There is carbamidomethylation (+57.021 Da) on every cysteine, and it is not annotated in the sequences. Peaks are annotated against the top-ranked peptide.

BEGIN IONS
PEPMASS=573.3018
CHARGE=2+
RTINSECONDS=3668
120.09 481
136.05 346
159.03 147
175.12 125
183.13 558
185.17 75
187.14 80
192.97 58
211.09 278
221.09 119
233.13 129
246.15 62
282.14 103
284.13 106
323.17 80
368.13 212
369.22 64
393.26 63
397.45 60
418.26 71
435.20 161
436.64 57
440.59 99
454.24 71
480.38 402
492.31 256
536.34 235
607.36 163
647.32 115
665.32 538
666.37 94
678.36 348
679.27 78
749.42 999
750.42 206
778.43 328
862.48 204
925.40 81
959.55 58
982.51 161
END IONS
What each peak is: 749.42 y7; 120.09 immonium F; 480.38 y9²⁺; 678.36 y6; 492.31 y4; 750.42 y7+i; 862.48 y8; 607.36 y5; 159.03 a2; 175.12 y1; 284.13 b3; 187.14 b2; 679.27 y6+i; 393.26 y3; 959.55 y9
Peptide: DAPIAADVAFR (very strong)
PTMs: none; Chemical formula: C51H80N14O16; Theoretical neutral mass: 1144.5877 Da; Error: +1.2 ppm; Backbone bonds with an ion: 8 of 10; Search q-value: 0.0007; Observed mass: 1144.589 Da; Order not shown by the fragments: D1-A2, A9-F10

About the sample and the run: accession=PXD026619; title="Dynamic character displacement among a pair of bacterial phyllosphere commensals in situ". The study's record names Rhizobium sp. Leaf68 and Sphingomonas sp. Leaf257. Digestion was done with trypsin. Mass spectrometer: Orbitrap Fusion. Fragmentation method: HCD. The fragment scans are low resolution (about ±0.5 m/z).